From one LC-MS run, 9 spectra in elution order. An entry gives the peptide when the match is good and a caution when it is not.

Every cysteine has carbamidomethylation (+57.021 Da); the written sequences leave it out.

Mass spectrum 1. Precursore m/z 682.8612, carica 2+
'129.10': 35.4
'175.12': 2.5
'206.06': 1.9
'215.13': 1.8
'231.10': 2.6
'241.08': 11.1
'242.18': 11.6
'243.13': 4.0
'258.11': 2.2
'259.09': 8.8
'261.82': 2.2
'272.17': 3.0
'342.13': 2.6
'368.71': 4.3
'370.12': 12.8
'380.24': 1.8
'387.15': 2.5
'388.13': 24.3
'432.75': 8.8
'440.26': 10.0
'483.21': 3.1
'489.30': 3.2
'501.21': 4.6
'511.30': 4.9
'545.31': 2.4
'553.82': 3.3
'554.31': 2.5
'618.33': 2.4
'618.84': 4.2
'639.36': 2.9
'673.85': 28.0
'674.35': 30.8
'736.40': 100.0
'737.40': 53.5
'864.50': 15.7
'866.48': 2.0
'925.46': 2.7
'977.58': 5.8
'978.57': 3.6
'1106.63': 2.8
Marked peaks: 175.12 = y1, 272.17 = y2, 440.26 = y4, 511.30 = y5, 639.36 = y6, 736.40 = y7, 368.71 = y7^2, 864.50 = y8, 432.75 = y8^2, 977.58 = y9, 489.30 = y9^2, 1106.63 = y10, 553.82 = y10^2, 618.33 = y11^2, 259.09 = b2, 388.13 = b3, 501.21 = b4, 925.46 = b8, 545.31 = y10-NH3^2, 241.08 = b2-H2O, 370.12 = b3-H2O, 483.21 = b4-H2O, 231.10 = a2, 673.85 = prec-H2O^2, 674.35 = prec-NH3^2, 242.18 = int LK, 243.13 = int EL
Sequence: Q(+0.98)EELKPQAPAPR
ID confidence: 99%

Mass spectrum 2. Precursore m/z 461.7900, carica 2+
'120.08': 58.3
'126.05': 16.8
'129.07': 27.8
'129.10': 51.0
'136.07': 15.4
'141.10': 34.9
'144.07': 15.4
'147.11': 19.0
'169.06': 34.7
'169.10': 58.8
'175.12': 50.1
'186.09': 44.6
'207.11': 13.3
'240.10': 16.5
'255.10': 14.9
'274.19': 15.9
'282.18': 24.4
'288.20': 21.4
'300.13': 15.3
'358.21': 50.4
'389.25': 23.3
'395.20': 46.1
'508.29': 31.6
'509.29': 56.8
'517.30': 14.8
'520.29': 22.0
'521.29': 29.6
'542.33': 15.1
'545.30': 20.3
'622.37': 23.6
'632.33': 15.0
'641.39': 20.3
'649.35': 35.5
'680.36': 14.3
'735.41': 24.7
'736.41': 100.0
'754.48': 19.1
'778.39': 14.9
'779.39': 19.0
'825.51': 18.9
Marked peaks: 147.11 = y1, 358.21 = y3, 542.33 = y5, 641.39 = y6, 754.48 = y7, 825.51 = y8, 169.10 = b2, 282.18 = b3, 129.10 = y1-H2O, 141.10 = a2
Sequence: PALVLAPNK
ID confidence: 99%

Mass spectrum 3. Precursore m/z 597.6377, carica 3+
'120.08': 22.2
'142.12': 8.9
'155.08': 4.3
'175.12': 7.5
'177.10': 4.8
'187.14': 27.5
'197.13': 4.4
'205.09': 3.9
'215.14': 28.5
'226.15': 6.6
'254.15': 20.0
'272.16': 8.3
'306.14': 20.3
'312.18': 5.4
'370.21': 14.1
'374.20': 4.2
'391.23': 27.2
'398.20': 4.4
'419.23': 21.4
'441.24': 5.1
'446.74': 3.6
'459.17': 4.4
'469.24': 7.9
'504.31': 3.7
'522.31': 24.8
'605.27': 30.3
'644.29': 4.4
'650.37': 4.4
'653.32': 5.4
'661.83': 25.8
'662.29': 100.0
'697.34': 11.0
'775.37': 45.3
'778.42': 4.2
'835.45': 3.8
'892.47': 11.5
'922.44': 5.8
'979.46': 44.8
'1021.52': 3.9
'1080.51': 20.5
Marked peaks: 175.12 = y1, 312.18 = y2, 522.31 = y4, 650.37 = y5, 778.42 = y6, 835.45 = y7, 892.47 = y8, 446.74 = y8^2, 1021.52 = y9, 661.83 = y12^2, 697.34 = y13^2, 398.20 = b5, 469.24 = b6, 653.32 = y12-NH3^2, 370.21 = a5, 441.24 = a6, 254.15 = int GT(-18.01)I, 120.08 = immonium F
Sequence: SGGT(-18.01)IAPGFEGGQQPLHR
ID confidence: 55%
Close rivals: S(-18.01)GGTIAPGFEGGQQPLHR (prob. 30%)
The site of the modification is ambiguous.

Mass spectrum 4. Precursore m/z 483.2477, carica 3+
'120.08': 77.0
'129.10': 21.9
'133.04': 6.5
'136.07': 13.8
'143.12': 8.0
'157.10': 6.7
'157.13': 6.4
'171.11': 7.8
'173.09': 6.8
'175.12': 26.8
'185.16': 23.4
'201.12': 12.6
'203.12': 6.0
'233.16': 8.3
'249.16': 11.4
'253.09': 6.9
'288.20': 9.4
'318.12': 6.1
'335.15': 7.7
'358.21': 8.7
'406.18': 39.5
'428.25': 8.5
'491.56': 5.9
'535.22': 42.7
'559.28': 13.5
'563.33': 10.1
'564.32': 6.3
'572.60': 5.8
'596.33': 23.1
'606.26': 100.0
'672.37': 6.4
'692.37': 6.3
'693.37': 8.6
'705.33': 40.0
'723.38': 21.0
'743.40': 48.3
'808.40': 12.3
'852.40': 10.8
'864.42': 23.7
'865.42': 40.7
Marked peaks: 175.12 = y1, 335.15 = y2, 406.18 = y3, 535.22 = y4, 606.26 = y5, 705.33 = y6, 852.40 = y7, 171.11 = b2, 428.25 = b4, 596.33 = b6, 743.40 = b7, 318.12 = y2-NH3, 143.12 = a2, 120.08 = immonium F, 133.04 = immonium C(cam)
Sequence: AVKD(+14.02)PAFVAEACR
ID confidence: 65%
Close rivals: AVK(+14.02)DPAFVAEACR (prob. 25%)
The site of the modification is ambiguous.

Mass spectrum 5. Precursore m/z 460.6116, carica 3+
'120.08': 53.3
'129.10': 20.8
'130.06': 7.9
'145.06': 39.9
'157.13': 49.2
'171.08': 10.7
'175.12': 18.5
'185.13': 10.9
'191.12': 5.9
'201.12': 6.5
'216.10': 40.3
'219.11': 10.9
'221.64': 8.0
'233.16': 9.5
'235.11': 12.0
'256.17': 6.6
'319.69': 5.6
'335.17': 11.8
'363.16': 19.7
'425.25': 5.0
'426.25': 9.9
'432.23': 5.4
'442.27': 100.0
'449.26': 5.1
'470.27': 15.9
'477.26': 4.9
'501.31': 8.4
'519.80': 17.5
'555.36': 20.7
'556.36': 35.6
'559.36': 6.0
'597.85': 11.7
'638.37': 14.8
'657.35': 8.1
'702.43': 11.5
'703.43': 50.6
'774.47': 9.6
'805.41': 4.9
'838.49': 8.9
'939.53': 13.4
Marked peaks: 175.12 = y1, 501.31 = y5, 638.37 = y6, 319.69 = y6^2, 838.49 = y8, 939.53 = y9, 470.27 = y9^2, 519.80 = y10^2, 597.85 = y12^2, 185.13 = b2, 157.13 = a2, 256.17 = int GVV
Sequence: AIGVVTSLHAAALR at M+1
ID confidence: 99%

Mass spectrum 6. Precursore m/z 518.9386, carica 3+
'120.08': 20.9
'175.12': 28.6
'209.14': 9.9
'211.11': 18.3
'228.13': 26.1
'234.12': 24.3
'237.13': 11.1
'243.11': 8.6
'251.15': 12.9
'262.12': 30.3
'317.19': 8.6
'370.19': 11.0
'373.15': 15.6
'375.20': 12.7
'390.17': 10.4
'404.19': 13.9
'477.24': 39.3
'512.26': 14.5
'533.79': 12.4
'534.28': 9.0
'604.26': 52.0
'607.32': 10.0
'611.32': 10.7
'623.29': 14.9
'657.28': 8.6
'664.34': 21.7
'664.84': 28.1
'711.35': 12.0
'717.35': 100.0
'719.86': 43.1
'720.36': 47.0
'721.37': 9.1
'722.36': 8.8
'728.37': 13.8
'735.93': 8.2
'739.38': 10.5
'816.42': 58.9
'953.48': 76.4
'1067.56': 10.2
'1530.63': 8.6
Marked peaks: none made
Sequence: unassigned

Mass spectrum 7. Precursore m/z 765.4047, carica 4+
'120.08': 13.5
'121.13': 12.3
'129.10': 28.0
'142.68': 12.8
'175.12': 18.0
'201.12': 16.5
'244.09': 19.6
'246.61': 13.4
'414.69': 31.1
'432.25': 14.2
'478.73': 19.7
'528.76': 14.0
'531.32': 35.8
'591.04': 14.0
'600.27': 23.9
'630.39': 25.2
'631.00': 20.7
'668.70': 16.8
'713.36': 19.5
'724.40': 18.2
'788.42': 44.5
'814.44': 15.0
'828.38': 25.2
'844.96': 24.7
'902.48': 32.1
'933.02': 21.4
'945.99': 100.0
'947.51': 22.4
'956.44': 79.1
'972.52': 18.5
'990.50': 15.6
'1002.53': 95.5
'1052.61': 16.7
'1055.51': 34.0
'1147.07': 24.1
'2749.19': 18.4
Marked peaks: none made
Sequence: no reliable match

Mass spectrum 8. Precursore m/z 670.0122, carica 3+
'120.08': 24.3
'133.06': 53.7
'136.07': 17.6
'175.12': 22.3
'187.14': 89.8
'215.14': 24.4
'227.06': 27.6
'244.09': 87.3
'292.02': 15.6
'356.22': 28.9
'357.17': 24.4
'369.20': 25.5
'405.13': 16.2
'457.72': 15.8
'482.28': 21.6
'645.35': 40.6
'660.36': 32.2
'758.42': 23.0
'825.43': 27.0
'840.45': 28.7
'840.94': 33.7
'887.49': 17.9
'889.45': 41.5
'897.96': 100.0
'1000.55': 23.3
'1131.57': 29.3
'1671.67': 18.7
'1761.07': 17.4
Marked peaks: 175.12 = y1, 369.20 = y3, 482.28 = y4, 645.35 = y5, 758.42 = y6, 1000.55 = y8, 1131.57 = y9, 825.43 = y13^2, 244.09 = b2, 357.17 = b3, 227.06 = b2-NH3, 356.22 = int ILE, 136.07 = immonium Y
Sequence: DQILELYMNQIYLGHR at M+2
ID confidence: 99%

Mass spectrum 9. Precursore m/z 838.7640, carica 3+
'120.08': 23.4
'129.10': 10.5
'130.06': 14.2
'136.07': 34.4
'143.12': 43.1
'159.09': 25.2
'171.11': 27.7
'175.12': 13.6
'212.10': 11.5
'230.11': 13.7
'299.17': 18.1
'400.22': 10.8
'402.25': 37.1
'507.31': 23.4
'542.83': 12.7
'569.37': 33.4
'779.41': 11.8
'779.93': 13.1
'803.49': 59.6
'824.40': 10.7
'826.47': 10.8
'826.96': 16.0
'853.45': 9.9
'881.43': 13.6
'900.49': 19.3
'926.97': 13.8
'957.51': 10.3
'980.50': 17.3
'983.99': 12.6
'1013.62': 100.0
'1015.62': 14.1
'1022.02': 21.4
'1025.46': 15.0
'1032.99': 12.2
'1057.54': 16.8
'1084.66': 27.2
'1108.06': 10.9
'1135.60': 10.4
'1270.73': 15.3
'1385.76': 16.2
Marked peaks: 175.12 = y1, 569.37 = y5, 803.49 = y7, 402.25 = y7^2, 1013.62 = y9, 507.31 = y9^2, 1084.66 = y10, 542.83 = y10^2, 1270.73 = y11, 1385.76 = y12, 983.99 = y17^2, 1108.06 = y19^2, 171.11 = b2, 299.17 = b3, 400.22 = b4, 143.12 = a2, 212.10 = int QT-H2O, 230.11 = int QT, 120.08 = immonium F, 159.09 = immonium W
Sequence: AVQTFDFM(+15.99)TADWAPLPHPLLAR at M+1
ID confidence: 99%

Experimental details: The peptides result from digestion with trypsin. Acquisition: HCD on Orbitrap Exploris 480.